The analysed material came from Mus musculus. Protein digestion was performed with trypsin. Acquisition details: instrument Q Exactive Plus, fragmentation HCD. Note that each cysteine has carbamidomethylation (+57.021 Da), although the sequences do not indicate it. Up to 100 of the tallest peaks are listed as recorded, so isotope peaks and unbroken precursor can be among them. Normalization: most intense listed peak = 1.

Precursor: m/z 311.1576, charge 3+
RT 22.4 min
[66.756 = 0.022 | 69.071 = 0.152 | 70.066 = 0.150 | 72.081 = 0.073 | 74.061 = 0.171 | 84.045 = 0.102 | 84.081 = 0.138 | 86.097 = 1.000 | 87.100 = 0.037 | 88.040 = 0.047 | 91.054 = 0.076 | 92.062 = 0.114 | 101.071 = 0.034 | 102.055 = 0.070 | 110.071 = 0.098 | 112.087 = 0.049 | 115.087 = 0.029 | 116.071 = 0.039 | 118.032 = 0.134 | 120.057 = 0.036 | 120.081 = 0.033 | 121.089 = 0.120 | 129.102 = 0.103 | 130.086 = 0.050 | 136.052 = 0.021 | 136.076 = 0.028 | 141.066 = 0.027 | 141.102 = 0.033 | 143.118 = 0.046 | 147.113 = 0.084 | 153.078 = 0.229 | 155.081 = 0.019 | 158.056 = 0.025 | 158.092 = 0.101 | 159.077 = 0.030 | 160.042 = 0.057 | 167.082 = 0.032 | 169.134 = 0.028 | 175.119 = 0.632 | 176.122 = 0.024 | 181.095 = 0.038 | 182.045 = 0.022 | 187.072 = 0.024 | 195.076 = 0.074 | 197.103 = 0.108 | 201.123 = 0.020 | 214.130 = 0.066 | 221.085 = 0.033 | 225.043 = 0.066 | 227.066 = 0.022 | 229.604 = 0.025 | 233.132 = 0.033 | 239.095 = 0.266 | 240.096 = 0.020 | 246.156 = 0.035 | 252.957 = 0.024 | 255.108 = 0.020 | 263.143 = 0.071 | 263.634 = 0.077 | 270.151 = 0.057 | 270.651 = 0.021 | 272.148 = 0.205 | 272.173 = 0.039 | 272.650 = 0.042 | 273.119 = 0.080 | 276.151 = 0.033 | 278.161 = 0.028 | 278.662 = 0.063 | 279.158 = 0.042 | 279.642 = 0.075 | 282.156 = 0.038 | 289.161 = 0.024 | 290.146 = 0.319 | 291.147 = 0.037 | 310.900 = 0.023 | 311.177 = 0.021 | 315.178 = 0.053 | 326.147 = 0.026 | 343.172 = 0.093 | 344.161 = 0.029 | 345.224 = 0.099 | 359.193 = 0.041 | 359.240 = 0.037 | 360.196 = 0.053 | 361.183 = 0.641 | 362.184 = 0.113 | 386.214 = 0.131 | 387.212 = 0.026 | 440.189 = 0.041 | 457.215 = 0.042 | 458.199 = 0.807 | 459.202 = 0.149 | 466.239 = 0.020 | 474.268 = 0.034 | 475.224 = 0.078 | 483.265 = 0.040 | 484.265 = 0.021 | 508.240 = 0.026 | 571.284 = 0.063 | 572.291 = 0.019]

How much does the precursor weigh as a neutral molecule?
M = (m/z − 1.00728) × 3 = 930.451 Da.

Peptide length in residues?
Its length is 8 residues.

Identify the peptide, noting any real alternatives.
GREDIADR - 0.99

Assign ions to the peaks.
{"84.05": "Imm-E-H2O", "86.10": "Imm-L/I", "87.10": "Imm-L/I 13C", "88.04": "Imm-D", "102.06": "Imm-E", "112.09": "Imm-R-NH3", "158.09": "y1-NH3", "159.08": "int AD-CO", "175.12": "y1", "176.12": "y1 13C", "181.10": "y3++", "187.07": "int AD", "197.10": "b2-NH3", "214.13": "b2", "229.60": "b4++", "273.12": "y2-NH3", "290.15": "y2", "291.15": "y2 13C", "315.18": "a3", "326.15": "b3-NH3", "343.17": "b3", "361.18": "y3", "362.18": "y3 13C", "440.19": "b4-H2O", "458.20": "b4", "459.20": "b4 13C", "474.27": "y4", "571.28": "b5", "572.29": "b5 13C"}

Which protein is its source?
Ras/Rap GTPase-activating protein SynGAP (Syngap1, F6SEU4), residues 580 to 587.

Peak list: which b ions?
b2, b3, b4 and b5.

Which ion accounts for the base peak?
m/z 86.097 is identified as Imm-L/I, representing the immonium ion of leucine or isoleucine.